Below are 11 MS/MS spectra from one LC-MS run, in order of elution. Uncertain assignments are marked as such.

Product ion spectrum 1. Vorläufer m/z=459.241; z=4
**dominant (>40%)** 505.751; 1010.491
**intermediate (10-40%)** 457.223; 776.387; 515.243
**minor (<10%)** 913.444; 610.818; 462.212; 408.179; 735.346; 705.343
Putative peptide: EGVTGAVPIPHADEGKEK
Probability: 90%
Theoretical neutral mass: 1832.9268 Da | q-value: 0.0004 | Neutral mass: 1832.935 Da
Assigned peaks:
mz,ion
705.343,y6
776.387,y7
913.444,y8
457.223,y8^2+
1010.491,y9
505.751,y9^2+
610.818,y11^2+
515.243,b6

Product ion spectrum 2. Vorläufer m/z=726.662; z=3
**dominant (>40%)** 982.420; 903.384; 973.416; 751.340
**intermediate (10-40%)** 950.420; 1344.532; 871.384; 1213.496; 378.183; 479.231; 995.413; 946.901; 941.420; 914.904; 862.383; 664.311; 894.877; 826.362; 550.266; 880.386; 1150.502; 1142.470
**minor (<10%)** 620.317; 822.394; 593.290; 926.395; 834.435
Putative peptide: TIASPGHGIMAM[+15.9949]DESNATC[+71.0371]GK
Probability: 60%
Other contenders: TIASPGHGIM[+15.9949]AMDESNATC[+71.0371]GK (prob. 25%)
Localization is not certain.
Neutral mass: 2176.964 Da
Assigned peaks (best match):
mz,ion
378.183,y3
479.231,y4
550.266,y5
664.311,y6
751.340,y7
880.386,y8
995.413,y9
1213.496,y11
1344.532,y12
826.362,y15^2+
903.384,y17^2+
946.901,y18^2+
982.420,y19^2+
834.435,b9
862.383,y8-18
871.384,y17-64^2+
894.877,y17-17^2+
914.904,y18-64^2+
950.420,y19-64^2+
973.416,y19-18^2+
593.290,internal PGHGIM

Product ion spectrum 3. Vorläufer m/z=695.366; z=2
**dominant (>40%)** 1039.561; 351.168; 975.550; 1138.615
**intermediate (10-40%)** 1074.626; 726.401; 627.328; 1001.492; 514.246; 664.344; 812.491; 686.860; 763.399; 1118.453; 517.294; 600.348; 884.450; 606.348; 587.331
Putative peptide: NHVYLVM(ox)GAIEK
Probability: 99%
Theoretical neutral mass: 1388.7122 Da | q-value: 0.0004 | Neutral mass: 1388.717 Da
Assigned peaks:
mz,ion
517.294,y5
664.344,y6
763.399,y7
1039.561,y9
1138.615,y10
514.246,b4
627.328,b5
726.401,b6
1001.492,b9
812.491,y8-64
975.550,y9-64
1074.626,y10-64
686.860,precursor-17^2+

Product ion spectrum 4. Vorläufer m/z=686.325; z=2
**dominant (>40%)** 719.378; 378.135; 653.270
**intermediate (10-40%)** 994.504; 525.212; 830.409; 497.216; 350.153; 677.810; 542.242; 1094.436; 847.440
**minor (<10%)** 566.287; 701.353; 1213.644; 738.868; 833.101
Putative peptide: [-17.0265]-QEHFQPTC[+71.0371]SIK
Probability: 90%
Neutral mass: 1370.635 Da
Assigned peaks:
mz,ion
719.378,y6
847.440,y7
994.504,y8
566.287,y9^2+
525.212,b4
653.270,b5
830.409,y7-17
1094.436,b9-18
497.216,a4
677.810,precursor-17^2+
542.242,internal EHFQ

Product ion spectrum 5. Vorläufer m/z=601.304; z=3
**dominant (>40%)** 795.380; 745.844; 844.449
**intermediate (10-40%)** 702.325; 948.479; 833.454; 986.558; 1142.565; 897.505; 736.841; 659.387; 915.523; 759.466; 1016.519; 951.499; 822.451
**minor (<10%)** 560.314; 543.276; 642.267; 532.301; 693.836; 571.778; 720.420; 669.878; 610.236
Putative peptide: IVVSSC[+71.0371]GHDGPFGATGVK
Probability: 90%
Neutral mass: 1800.890 Da
Assigned peaks:
mz,ion
532.301,y6
833.454,y9
948.479,y10
543.276,y11^2+
1142.565,y12
571.778,y12^2+
702.325,y14^2+
745.844,y15^2+
795.380,y16^2+
736.841,y15-18^2+

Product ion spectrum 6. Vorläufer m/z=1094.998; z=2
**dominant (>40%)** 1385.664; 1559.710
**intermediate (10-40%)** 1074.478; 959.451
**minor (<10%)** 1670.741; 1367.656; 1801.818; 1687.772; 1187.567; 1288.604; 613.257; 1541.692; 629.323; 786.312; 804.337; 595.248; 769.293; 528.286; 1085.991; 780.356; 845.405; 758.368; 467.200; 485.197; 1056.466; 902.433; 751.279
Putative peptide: GTGTANQC[+71.0371]PTIDGGSETFSFK
Probability: 90%
Neutral mass: 2187.981 Da
Assigned peaks:
mz,ion
528.286,y4
629.323,y5
758.368,y6
845.405,y7
902.433,y8
959.451,y9
1074.478,y10
1187.567,y11
1288.604,y12
1385.664,y13
1559.710,y14
780.356,y14^2+
1687.772,y15
1801.818,y16
804.337,b8
1056.466,y10-18
1367.656,y13-18
1541.692,y14-18
1670.741,y15-17
485.197,b6-17
613.257,b7-17
786.312,b8-18
1085.991,precursor-18^2+

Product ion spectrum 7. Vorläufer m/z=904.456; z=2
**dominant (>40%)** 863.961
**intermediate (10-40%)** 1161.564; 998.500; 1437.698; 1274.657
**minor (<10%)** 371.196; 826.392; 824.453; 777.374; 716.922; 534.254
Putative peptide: LEQYIYC[+71.0371]SSAGVYLK
Probability: 90%
Neutral mass: 1806.897 Da
Assigned peaks:
mz,ion
824.453,y8
998.500,y9
1161.564,y10
1274.657,y11
1437.698,y12
371.196,b3
534.254,b4

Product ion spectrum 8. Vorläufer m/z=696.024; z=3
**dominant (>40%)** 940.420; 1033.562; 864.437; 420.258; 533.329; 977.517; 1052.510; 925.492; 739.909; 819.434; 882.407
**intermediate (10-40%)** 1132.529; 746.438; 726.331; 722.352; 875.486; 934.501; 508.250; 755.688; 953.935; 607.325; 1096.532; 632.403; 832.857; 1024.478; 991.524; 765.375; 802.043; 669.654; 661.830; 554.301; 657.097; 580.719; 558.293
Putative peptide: SMGVDHVVDLGTENVISSVK
Probability: 90%
Theoretical neutral mass: 2085.0412 Da | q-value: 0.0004 | Neutral mass: 2085.050 Da
Assigned peaks:
mz,ion
533.329,y5
632.403,y6
746.438,y7
875.486,y8
1033.562,y10
934.501,y18^2+
726.331,b7
940.420,b9
925.492,y18-18^2+
991.524,y19-17^2+

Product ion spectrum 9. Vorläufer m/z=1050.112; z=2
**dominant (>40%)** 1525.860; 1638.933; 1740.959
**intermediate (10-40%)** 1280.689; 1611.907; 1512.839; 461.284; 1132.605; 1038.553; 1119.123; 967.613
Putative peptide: SLLFIESADRPGLLVELVK
Probability: 90%
Theoretical neutral mass: 2098.2038 Da | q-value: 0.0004 | Neutral mass: 2098.209 Da
Assigned peaks:
mz,ion
967.613,y9
1525.860,y14
1638.933,y15
461.284,b4
1132.605,b10
1512.839,b14
1611.907,b15
1740.959,b16

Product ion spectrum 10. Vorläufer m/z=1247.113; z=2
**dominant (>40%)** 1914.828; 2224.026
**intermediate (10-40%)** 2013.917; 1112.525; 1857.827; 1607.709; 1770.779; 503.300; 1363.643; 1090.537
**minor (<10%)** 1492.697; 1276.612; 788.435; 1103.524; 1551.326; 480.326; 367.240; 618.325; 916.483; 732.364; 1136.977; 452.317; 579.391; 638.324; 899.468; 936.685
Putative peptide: GLVPLVGSYDESWC[+71.0371]QGLDGLASR
Probability: 90%
Neutral mass: 2492.211 Da
Assigned peaks:
mz,ion
503.300,y5
618.325,y6
788.435,y8
916.483,y9
1090.537,y10
1276.612,y11
1363.643,y12
1492.697,y13
1607.709,y14
1770.779,y15
1857.827,y16
1914.828,y17
2013.917,y18
2224.026,y20
1112.525,y20^2+
367.240,b4
480.326,b5
579.391,b6
899.468,y9-17
1103.524,y20-18^2+

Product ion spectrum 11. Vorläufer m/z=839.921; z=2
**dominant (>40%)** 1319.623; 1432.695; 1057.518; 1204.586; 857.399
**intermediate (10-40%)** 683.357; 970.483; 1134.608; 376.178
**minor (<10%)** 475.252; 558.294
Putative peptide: VFLDFSLC[+71.0371]PTYFR
Probability: 90%
Neutral mass: 1677.827 Da
Assigned peaks:
mz,ion
683.357,y5
857.399,y6
970.483,y7
1057.518,y8
1204.586,y9
1319.623,y10
1432.695,y11
475.252,b4

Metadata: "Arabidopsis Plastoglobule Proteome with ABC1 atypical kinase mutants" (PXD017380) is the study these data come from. This one is from Arabidopsis thaliana. The sample: strain: Col-0; time: 2.5 weeks growth; medium: soil, 16 hour photoperiod. Digestion protease: trypsin. MS/MS acquired on Q Exactive.